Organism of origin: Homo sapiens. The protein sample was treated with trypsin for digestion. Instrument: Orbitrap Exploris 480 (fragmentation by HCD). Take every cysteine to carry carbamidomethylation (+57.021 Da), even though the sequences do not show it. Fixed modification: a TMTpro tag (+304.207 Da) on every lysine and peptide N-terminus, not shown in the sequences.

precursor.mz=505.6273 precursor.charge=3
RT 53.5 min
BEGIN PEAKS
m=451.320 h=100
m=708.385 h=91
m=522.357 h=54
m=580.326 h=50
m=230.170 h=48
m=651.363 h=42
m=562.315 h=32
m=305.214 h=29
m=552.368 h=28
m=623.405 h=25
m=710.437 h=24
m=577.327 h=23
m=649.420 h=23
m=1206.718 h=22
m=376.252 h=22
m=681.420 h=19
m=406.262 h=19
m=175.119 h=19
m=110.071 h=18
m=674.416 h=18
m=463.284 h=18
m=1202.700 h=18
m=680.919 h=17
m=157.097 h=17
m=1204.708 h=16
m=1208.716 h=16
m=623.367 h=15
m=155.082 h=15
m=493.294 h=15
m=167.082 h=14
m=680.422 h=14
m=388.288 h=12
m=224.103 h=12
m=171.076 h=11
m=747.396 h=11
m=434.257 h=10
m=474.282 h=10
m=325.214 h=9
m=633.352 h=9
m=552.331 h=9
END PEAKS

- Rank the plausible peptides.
  TSSAGPSTAK
Est. probability: 0.99

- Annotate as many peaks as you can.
  451.320 y1, 708.385 b5, 522.357 y2, 580.326 b3, 651.363 b4, 562.315 b3-H2O, 305.214 whole tag, 623.405 y3, 710.437 y4, 406.262 b1, 623.367 a4, 155.082 internal GP, 493.294 b2, 633.352 b4-H2O, 552.331 a3